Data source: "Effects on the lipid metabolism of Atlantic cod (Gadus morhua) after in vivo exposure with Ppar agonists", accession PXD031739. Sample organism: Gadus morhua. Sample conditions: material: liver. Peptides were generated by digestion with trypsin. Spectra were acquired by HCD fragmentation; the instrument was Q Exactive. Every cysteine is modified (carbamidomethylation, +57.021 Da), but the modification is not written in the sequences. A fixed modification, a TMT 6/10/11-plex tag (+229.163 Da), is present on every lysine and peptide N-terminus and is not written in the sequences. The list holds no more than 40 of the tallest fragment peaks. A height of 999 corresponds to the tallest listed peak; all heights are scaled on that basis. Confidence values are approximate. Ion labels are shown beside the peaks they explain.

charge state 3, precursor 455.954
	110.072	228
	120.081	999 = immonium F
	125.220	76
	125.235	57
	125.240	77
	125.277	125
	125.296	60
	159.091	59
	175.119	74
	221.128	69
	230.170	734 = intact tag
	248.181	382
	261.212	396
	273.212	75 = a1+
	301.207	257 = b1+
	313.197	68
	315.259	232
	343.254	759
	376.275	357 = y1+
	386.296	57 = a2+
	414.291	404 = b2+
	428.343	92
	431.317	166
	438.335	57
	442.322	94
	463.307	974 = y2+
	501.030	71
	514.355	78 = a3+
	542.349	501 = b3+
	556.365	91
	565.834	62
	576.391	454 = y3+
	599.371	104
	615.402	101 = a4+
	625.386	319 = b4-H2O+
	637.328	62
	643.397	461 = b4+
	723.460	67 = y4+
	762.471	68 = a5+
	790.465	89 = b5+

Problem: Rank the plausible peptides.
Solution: ALQTFLSK, probability 0.99

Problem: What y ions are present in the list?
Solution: y1, y2, y3 and y4.

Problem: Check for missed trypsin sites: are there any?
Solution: Count: 0.